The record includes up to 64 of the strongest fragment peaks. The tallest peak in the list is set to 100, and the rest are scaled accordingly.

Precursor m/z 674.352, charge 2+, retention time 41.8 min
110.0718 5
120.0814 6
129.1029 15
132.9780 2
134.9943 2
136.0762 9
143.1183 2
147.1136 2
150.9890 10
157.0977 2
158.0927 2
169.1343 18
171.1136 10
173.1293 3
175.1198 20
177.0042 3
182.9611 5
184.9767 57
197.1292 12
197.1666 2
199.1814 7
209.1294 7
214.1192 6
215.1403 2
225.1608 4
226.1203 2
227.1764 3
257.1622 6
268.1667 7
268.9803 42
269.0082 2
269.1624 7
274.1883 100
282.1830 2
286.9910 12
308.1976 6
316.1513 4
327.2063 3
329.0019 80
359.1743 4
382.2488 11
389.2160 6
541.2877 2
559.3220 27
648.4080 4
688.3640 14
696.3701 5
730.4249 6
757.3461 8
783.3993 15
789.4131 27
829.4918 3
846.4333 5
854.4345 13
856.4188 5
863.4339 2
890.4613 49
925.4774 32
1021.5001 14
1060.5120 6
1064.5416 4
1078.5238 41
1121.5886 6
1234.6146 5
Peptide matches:
#1 LGVGMTTEGIDVR - 0.99
Mods: none
Molecular formula: C56H98N16O20S
Intensity explained: 45%
Protein match: Intraflagellar transport protein 70B (IFT70B, Q8N4P2)
Location: 225-237
Taxon: Homo sapiens
Precursor neutral mass: 1346.689 Da
Stretches of unproven order: G9-I10
Fragment ions:
ion	m/z
internal GV-28	129.1029
a2	143.1183
internal GV	157.0977
y1-17	158.0927
b2	171.1136
y1	175.1198
internal GVG	214.1192
y2-17	257.1622
y2	274.1883
b4	327.2063
y3	389.2160
b6-18	541.2877
y5	559.3220
y6	688.3640
y7	789.4131
y8	890.4613
y9	1021.5001
y10-18	1060.5120
y10	1078.5238
y12	1234.6146

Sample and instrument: organism=Homo sapiens. Fragmentation type: HCD.